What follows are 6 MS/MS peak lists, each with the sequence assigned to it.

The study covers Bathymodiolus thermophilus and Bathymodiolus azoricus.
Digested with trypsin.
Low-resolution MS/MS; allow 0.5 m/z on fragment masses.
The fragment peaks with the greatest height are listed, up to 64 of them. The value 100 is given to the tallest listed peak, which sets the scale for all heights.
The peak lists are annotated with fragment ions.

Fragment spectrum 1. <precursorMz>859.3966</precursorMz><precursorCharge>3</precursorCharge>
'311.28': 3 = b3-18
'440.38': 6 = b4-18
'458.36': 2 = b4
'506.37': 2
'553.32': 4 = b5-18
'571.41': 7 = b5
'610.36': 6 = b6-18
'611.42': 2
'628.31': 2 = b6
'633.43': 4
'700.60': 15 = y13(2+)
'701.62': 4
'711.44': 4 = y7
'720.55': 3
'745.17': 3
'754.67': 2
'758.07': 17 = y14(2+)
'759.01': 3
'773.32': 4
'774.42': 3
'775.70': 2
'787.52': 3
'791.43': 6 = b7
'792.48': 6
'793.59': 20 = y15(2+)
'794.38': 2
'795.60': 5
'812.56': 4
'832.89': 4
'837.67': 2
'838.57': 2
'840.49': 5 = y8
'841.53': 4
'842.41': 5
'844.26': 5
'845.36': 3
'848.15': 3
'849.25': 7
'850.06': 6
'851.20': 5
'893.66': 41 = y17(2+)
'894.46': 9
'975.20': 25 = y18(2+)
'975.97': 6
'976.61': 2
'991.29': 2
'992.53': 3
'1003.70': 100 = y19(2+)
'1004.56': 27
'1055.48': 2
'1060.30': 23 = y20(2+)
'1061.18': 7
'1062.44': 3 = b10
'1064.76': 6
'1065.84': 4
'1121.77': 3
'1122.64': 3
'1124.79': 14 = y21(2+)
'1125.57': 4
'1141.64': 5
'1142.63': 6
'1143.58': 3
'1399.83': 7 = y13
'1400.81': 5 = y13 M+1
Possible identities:
#1 EAQELGYAEADPTFDVEGIDAAHK, 0.90
Elemental formula: C112H166N28O42; Bond coverage: 10 of 23; Observed mass: 2575.168 Da

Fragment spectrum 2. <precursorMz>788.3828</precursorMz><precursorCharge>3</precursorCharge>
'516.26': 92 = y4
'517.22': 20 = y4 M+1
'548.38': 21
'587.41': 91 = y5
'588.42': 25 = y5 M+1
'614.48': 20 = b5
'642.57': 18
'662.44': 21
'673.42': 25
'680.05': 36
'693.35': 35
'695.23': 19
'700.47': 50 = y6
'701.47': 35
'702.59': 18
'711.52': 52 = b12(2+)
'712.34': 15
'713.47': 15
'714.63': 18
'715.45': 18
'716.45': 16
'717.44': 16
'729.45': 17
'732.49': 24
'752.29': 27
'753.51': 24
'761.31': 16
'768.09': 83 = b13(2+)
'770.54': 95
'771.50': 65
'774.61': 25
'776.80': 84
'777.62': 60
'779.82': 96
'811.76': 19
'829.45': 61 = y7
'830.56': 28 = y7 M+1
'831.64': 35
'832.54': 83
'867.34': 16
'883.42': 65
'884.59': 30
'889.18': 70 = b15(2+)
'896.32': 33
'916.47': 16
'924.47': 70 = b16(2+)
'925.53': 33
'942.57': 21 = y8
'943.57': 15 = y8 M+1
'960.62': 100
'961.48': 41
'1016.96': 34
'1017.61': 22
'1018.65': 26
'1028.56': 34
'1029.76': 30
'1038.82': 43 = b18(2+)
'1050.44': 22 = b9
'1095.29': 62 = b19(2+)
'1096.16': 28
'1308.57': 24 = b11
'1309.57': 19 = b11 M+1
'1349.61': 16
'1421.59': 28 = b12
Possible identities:
#1 QENLESFSDEEIIELANNLR, 0.99
Elemental formula: C100H159N27O39; Bond coverage: 10 of 19; Observed mass: 2362.127 Da

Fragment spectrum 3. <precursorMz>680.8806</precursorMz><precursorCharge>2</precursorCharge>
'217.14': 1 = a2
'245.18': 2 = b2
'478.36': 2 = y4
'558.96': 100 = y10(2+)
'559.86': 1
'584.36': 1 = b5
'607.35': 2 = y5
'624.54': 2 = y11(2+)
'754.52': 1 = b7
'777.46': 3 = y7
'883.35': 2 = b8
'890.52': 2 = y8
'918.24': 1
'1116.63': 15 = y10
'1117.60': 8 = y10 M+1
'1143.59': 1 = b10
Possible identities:
#1 IMPELVAEFIAK, 0.99
Elemental formula: C64H105N13O17S; Bond coverage: 7 of 11; Observed mass: 1359.747 Da

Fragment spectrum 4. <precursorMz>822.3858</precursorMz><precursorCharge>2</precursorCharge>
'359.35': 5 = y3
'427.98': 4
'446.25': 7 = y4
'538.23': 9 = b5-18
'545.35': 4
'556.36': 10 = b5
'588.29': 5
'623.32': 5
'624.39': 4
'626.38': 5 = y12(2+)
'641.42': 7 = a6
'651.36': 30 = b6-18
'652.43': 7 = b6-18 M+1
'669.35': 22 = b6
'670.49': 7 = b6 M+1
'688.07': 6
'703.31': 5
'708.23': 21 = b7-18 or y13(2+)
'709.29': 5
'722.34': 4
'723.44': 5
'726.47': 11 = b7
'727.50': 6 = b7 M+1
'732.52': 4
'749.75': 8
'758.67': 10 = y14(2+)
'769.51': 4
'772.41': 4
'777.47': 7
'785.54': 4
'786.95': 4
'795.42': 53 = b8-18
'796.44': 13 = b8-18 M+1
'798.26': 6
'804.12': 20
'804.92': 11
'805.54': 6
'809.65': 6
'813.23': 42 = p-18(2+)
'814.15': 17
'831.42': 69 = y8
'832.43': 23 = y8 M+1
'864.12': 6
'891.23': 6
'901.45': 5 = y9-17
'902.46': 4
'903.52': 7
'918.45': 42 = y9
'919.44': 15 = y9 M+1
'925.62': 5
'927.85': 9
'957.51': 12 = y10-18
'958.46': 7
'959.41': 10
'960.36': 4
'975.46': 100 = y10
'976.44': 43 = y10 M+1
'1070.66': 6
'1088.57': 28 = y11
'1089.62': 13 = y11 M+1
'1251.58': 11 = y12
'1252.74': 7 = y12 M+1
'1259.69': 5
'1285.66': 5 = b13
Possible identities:
#1 GATYYLGSPSSNSPSR, 0.99
Elemental formula: C70H106N20O26; Bond coverage: 8 of 15; Observed mass: 1642.757 Da

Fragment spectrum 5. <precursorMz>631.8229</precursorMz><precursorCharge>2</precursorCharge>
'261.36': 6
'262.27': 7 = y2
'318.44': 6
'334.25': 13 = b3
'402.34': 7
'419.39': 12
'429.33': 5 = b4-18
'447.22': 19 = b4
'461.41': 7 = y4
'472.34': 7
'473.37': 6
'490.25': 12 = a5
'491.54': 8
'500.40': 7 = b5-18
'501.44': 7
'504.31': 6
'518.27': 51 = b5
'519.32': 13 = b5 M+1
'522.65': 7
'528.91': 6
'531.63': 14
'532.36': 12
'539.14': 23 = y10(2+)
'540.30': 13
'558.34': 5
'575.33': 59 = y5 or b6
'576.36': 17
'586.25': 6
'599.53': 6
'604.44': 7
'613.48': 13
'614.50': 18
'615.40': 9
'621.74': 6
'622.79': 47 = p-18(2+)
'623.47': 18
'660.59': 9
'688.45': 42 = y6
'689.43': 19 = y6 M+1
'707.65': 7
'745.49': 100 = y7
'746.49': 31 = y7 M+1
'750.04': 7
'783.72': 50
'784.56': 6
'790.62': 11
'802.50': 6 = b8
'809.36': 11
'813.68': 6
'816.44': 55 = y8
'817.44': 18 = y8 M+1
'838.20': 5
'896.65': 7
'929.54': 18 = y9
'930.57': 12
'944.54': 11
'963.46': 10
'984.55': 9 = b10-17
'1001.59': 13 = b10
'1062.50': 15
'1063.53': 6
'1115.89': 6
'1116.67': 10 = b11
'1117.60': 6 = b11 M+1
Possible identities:
#1 ADFLAGLNQADK, 0.99
Elemental formula: C55H87N15O19; Bond coverage: 8 of 11; Observed mass: 1261.631 Da

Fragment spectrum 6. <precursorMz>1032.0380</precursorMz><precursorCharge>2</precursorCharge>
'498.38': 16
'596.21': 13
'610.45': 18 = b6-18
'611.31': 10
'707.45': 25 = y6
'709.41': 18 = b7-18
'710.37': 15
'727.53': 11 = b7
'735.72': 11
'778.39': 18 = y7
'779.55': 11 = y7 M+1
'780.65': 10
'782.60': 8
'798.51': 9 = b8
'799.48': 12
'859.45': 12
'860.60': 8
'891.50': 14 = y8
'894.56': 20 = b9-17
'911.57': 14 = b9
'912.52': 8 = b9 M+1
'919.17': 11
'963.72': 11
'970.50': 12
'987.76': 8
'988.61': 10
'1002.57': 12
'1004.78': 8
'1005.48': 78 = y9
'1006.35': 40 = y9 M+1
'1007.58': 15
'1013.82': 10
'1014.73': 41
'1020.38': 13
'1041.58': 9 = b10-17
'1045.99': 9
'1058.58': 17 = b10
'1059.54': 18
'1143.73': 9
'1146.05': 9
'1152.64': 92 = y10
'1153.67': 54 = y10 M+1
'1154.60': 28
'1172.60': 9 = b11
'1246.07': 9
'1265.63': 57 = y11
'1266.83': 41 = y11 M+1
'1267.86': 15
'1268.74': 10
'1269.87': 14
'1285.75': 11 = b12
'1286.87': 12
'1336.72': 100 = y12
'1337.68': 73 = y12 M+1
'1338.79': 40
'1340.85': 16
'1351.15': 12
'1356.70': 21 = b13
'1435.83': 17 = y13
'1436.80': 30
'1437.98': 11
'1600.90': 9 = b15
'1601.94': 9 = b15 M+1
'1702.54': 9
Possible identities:
#1 EALSNLVALFNLADETTNK, 0.99
Elemental formula: C90H147N23O32; Bond coverage: 9 of 18; Observed mass: 2062.061 Da